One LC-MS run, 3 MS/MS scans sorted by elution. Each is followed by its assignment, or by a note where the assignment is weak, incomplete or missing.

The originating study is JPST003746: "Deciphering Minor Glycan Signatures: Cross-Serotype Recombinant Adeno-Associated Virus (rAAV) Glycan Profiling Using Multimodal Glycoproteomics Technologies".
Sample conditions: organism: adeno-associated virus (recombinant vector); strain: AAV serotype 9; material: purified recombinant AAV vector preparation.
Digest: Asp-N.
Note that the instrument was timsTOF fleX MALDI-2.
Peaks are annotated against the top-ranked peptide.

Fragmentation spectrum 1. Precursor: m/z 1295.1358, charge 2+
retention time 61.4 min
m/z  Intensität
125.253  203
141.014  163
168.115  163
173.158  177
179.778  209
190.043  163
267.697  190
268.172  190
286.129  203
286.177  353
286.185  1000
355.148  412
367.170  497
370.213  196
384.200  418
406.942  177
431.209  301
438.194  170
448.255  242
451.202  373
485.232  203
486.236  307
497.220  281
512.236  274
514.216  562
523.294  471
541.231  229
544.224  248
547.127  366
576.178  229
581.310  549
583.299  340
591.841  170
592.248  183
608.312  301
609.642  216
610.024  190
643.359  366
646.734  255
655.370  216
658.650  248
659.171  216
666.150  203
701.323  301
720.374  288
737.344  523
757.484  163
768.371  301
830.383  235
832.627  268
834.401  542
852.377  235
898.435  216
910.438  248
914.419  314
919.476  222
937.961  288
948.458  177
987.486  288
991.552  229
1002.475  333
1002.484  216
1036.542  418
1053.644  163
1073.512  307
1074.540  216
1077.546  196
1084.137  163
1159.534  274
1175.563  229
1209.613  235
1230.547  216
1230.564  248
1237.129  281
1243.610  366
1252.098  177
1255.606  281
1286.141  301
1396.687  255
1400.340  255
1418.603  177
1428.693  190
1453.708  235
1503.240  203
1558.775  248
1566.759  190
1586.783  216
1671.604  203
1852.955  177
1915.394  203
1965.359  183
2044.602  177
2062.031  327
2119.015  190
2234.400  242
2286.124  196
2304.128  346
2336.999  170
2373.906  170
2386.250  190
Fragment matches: 286.177: y3, 1175.563: y14, 1586.783: y19, 438.194: b4, 608.312: b6, 737.344: b7, 834.401: b8, 1002.484: b10, 1073.512: b11, 914.419: b9-NH3, 1396.687: b15-NH3, 1453.708: b16-NH3, 1286.141: prec-NH3^2
Interpretation: DPQPIGEPPAAPSGVGSLTMASGGGAPVA as its M+1 isotope
P(correct): 75%
Other contenders: something else (prob. 25%)

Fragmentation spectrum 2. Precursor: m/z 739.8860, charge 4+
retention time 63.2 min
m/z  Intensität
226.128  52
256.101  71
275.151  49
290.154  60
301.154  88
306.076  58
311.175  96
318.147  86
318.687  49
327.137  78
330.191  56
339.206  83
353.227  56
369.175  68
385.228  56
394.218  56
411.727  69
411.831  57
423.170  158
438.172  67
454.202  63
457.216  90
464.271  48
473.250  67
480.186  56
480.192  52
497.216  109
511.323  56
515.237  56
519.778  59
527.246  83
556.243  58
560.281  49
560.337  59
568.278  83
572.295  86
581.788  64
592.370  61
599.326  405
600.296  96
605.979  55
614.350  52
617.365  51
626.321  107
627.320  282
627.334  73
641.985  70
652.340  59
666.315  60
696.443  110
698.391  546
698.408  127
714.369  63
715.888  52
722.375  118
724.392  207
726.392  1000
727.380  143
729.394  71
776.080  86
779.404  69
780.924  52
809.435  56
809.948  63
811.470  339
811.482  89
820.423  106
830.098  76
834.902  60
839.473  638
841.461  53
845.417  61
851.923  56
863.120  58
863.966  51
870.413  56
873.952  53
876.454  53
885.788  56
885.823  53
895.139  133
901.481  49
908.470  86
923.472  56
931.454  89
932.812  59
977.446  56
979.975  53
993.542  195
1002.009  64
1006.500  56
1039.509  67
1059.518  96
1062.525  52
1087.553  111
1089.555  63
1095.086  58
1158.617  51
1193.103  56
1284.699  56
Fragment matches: 600.296: y6, 1059.518: y21^2, 457.216: b4, 627.320: b6, 726.392: b7, 839.473: b8, 993.542: b10, 1284.699: b12, 724.392: b13^2, 780.924: b14^2, 809.435: b15^2, 932.812: b27^3, 1002.009: y20-H2O^2, 497.216: b5-NH3, 411.727: b8-NH3^2, 599.326: a6, 698.391: a7, 811.470: a8
Interpretation: DNARGLVLPGYKYLGPGN[+0.9840]GLDKGEPVNAA
P(correct): 80%
Other contenders: DNARGLVLPGYKYLGPGNGLDKGEPVNAA as its M+1 isotope (prob. 5%); something else (prob. 15%)

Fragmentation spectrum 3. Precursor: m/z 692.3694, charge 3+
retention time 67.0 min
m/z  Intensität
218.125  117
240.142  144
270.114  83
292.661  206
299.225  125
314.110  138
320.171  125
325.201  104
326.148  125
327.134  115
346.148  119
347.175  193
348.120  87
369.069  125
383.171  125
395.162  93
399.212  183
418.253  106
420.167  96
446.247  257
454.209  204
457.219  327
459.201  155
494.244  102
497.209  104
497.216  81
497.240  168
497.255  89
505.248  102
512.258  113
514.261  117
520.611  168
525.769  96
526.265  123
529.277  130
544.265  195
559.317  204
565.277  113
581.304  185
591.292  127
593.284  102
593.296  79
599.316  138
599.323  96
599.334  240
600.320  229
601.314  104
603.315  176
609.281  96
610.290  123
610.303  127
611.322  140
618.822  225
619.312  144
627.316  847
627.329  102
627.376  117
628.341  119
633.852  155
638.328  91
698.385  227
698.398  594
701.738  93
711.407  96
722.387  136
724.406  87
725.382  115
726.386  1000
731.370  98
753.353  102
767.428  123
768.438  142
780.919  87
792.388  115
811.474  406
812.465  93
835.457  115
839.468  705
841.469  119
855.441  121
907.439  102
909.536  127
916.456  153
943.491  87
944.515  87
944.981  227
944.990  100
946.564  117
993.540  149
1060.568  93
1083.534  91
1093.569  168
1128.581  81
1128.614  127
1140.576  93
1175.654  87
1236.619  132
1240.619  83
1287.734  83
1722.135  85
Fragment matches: 1236.619: y12, 457.219: b4, 627.316: b6, 726.386: b7, 839.468: b8, 993.540: b10, 780.919: b14^2, 610.303: y12-NH3^2, 497.209: b5-NH3, 610.290: b6-NH3, 633.852: b12-H2O^2, 599.323: a6, 811.474: a8, 722.387: PGYKYL internal
Interpretation: DNARGLVLPGYKYLGPGN[+0.9840]GL
P(correct): 90%
PTMs: deamidation on N18 | Precursor error: +0.8 ppm | Residues the ladder does not order: D1-R4, G5-L6, P9-G10, Y11-L14, G15-L20